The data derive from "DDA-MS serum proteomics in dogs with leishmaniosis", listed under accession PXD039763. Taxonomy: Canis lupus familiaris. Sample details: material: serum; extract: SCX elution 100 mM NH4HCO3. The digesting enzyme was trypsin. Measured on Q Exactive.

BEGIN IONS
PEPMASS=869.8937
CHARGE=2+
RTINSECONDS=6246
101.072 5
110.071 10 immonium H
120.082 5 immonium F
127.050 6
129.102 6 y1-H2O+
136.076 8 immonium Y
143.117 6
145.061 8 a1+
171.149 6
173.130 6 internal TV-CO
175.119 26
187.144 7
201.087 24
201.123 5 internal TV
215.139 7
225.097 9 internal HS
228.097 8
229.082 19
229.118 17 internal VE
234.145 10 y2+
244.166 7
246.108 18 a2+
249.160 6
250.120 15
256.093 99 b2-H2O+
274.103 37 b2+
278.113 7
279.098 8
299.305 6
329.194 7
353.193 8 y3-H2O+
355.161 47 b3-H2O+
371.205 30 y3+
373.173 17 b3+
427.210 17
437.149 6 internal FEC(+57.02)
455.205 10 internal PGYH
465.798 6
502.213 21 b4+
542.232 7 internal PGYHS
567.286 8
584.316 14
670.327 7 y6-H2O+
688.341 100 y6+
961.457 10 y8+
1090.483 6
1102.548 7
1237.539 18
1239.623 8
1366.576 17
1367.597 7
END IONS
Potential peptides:
1. (+57.02)-DTVEFEC(+57.02)IPGYHSK, 60%
2. D(+57.02)TVEFEC(+57.02)IPGYHSK, 15%
Neutral mass: 1737.773 Da